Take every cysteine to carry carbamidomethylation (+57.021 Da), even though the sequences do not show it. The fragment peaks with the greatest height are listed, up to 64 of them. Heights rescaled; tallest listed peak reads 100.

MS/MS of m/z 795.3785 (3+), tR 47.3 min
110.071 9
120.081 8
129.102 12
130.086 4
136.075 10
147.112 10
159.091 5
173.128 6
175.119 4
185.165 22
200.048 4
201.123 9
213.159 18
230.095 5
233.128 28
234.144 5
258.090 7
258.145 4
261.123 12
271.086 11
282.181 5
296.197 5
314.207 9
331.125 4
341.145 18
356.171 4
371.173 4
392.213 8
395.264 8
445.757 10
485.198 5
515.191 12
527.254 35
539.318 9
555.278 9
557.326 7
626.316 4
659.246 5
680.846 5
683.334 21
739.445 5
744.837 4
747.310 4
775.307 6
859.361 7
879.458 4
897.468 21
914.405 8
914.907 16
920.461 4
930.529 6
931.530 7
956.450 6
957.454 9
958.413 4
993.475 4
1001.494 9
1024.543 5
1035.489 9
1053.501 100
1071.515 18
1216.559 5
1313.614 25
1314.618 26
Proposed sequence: (+43.01)-IVTVGSPAGDMPYPCLGAYGTSK
Certainty: 0.90
Chemical formula: C104H162N26O34S2
Source protein: 11-beta-hydroxysteroid dehydrogenase type 2 (HSD11B2, P80365)
Species: Homo sapiens
Fragment annotation:
110.071 9 ?
120.081 8 ?
129.102 12 a1
130.086 4 y1-NH3
136.075 10 imm(Y)
147.112 10 y1
159.091 5 ?
173.128 6 int(VT-CO)
175.119 4 ?
185.165 22 ?
200.048 4 ?
201.123 9 int(VT)
213.159 18 ?
230.095 5 int(PC-CO)
233.128 28 int(PY-CO)
234.144 5 y2
258.090 7 int(PC)
258.145 4 int(TVG)
261.123 12 int(PY)
271.086 11 ?
282.181 5 ?
296.197 5 ?
314.207 9 ?
331.125 4 ?
341.145 18 int(PAGD)
356.171 4 ?
371.173 4 int(PCL)
392.213 8 y4
395.264 8 ?
445.757 10 ?
485.198 5 ?
515.191 12 ?
527.254 35 y10 2+
539.318 9 ?
555.278 9 y5
557.326 7 ?
626.316 4 y6
659.246 5 ?
680.846 5 ?
683.334 21 y7
739.445 5 ?
744.837 4 ?
747.310 4 ?
775.307 6 ?
859.361 7 ?
879.458 4 ?
897.468 21 ?
914.405 8 ?
914.907 16 ?
920.461 4 ?
930.529 6 ?
931.530 7 ?
956.450 6 y9
957.454 9 ?
958.413 4 ?
993.475 4 ?
1001.494 9 ?
1024.543 5 ?
1035.489 9 y10-H2O
1053.501 100 y10
1071.515 18 b11
1216.559 5 y11
1313.614 25 y12
1314.618 26 y12 isotope

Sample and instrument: The sample was taken from Homo sapiens. Experimental condition: clinical group: histologically normal; time: fetal; material: placenta; extract: SDS-PAGE gel protein fractionation; method: gel fractionation, LTQ Orbitrap Velos; fraction: 14. Digestion of the proteins employed trypsin. Fragmentation technique: HCD.